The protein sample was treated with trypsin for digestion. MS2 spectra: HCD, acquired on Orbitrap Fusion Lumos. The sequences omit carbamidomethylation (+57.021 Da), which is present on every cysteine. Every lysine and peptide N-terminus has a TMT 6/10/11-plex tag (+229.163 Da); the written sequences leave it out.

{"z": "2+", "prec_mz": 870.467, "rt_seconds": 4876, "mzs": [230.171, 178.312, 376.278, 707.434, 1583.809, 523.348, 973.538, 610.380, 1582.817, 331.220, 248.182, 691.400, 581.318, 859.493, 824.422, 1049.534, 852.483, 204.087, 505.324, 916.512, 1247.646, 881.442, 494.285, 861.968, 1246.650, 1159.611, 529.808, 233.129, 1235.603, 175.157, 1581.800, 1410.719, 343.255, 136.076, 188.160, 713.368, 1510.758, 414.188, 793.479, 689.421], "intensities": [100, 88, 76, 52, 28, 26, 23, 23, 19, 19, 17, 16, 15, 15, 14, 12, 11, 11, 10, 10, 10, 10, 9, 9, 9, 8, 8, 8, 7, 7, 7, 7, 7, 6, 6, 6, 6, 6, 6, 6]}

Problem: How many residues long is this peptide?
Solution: It contains 11 residues.

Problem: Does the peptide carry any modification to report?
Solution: No, there is none to report.

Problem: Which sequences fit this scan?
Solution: TYSWGGPAWEK (confident, 99%)

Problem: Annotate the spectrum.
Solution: imm. Y 136.076, whole tag 230.171, b1+ 331.220, y1+ 376.278, b2+ 494.285, y2+ 505.324, b3+ 581.318, y3+ 691.400, b5+ 824.422, y5+ 859.493, b6+ 881.442, y6+ 916.512, y7+ 973.538, b8+ 1049.534, y8+ 1159.611, b9+ 1235.603, y9+ 1246.650, y9+ iso1 1247.646

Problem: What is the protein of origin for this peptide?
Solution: UDP-glucuronate 4-epimerase 2 (GAE2, Q9LPC1), residues 68 to 78 (not unique: other genes encoding it, 1).

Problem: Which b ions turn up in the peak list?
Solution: b1, b2, b3, b5, b6, b8 and b9.

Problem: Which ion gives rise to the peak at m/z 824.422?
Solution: The peak at m/z 824.422 is b5+: the first 5 residues (TYSWG), charge 1+.